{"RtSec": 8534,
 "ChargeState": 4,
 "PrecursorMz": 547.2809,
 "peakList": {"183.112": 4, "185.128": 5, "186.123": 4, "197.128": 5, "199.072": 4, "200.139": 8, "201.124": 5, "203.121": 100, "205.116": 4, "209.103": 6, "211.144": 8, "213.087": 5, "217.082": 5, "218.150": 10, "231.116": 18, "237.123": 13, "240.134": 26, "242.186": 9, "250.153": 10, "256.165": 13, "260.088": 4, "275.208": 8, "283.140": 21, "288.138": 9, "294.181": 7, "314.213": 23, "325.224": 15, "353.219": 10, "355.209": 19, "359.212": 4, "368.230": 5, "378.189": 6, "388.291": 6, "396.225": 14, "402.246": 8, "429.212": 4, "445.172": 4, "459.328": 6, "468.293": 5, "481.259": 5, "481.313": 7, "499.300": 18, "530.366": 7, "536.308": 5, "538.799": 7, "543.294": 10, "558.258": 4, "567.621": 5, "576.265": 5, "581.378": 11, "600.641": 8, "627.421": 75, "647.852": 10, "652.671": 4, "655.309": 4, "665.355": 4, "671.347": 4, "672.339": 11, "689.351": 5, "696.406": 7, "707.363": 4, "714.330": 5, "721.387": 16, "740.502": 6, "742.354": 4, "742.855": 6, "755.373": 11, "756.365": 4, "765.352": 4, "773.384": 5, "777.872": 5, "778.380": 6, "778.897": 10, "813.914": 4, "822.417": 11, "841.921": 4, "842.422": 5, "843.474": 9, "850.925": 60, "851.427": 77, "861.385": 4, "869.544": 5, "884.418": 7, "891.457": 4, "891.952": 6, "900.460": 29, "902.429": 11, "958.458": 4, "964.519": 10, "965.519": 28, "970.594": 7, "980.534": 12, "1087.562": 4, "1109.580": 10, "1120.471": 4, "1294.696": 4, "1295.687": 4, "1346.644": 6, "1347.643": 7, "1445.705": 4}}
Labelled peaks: 200.139 = y2-H2O | 201.124 = y2-NH3 | 203.121 = a2 | 218.150 = y2 | 231.116 = b2 | 256.165 = int. VGV | 260.088 = int. GSD | 288.138 = b3 | 355.209 = y3 | 468.293 = y4 | 481.259 = y12+++ | 543.294 = b6 | 567.621 = y15+++ | 581.378 = y5 | 600.641 = y16+++ | 647.852 = y11++ | 652.671 = y18+++ | 696.406 = y6 | 721.387 = y12++ | 778.897 = y13++ | 822.417 = y14++ | 841.921 = y15-H2O++ | 842.422 = y15-NH3++ | 843.474 = y7 | 850.925 = y15++ | 851.427 = y15++ isotope | 891.457 = y16-H2O++ | 891.952 = y16-NH3++ | 900.460 = y16++ | 980.534 = y8 | 1109.580 = y9 | 1294.696 = y11
Sequence: MVGVVGSDFGKEHFDLLHAK [almost certain]
Modified residues: none | Matched intensity: 47% | Backbone bonds with an ion: 16 of 19 | Protein match: Carbohydrate kinase, PfkB family (CT0976, Q8KDR9) | Location: 46-65 | Protein's organism: Chlorobaculum tepidum | Neutral mass: 2185.094 Da | Order not shown by the fragments: M1-V2, G10-K11, A19-K20

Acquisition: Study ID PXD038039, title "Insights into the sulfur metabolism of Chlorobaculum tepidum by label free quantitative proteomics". The sample comes from Chlorobaculum tepidum TLS. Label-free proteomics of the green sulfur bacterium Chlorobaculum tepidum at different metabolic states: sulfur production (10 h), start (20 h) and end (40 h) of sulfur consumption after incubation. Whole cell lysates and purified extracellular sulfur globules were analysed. Sample details: material: whole cell lysate; time: 20 hours post incubation. The digestion used trypsin. MS2 fragmentation method: HCD.